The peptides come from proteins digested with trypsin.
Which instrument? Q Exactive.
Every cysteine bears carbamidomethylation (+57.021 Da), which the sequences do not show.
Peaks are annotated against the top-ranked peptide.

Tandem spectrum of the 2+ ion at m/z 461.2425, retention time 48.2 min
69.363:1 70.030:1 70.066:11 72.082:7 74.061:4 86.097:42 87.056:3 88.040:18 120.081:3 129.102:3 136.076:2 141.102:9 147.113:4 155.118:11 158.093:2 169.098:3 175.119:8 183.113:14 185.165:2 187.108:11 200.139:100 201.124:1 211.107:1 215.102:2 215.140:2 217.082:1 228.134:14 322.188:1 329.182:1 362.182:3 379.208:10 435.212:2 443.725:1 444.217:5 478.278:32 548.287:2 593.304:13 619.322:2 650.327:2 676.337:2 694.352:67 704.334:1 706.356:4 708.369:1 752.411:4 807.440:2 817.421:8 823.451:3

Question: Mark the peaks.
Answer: 200.139 (a2); 694.352 (y6); 86.097 (imm L/I); 478.278 (y4); 88.040 (imm D); 228.134 (b2); 593.304 (y5); 187.108 (internal DV-CO); 379.208 (y3); 175.119 (y1); 72.082 (imm V); 74.061 (imm T); 87.056 (a1); 120.081 (imm F); 362.182 (y3-NH3); 215.102 (internal DV); 158.093 (y1-NH3); 807.440 (y7); 215.140 (internal IT); 676.337 (y6-H2O); 322.188 (y2); 329.182 (b3); 217.082 (internal TD); 211.107 (b2-NH3)

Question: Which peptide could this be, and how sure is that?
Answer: NITDVGFR (confidence 99%)

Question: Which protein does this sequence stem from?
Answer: Protein HflK (hflK, A0ABX6EL33, Methylocystis rosea), residues 124 to 131.

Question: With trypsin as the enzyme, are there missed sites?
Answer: None.

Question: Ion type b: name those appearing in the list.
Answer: b2 and b3.

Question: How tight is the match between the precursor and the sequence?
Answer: Referenced to the computed m/z of 461.2431, the error is -1.2 ppm.